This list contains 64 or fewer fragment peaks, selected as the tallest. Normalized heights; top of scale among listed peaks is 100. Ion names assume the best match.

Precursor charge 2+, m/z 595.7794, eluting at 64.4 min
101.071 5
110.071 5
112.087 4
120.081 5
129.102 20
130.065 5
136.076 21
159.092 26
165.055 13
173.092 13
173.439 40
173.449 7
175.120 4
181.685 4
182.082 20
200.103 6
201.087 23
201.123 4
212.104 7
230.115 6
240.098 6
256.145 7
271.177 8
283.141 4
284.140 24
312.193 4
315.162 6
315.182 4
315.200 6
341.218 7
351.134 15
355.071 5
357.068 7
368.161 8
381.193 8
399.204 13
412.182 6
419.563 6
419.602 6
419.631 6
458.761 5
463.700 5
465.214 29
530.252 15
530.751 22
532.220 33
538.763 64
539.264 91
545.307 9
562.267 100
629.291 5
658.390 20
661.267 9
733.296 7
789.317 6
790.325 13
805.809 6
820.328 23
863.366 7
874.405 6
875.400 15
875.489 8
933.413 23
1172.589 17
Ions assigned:
182.082  y1 +Y
368.161  y2 +W
465.214  y3 +P
562.267  y4 +P
201.087  b2 +AE
629.291  b6
173.092  a2
381.193  internal-PPW
101.071  immonium Q
136.076  immonium Y
159.092  immonium W
Likeliest peptide: AEAQTQPPWY [confident]
Mods: none
Theoretical neutral mass: 1189.5404 Da
Backbone bonds with an ion: 5 of 9
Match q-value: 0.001
Protein match: Leukocyte receptor cluster member 1 (LENG1, Q96BZ8)
Residues: 122-131
Observed mass: 1189.544 Da

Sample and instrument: The sample material stems from Homo sapiens. A protease was not used on the sample before the peptides were measured. Tandem mass spectra were obtained on Orbitrap Fusion.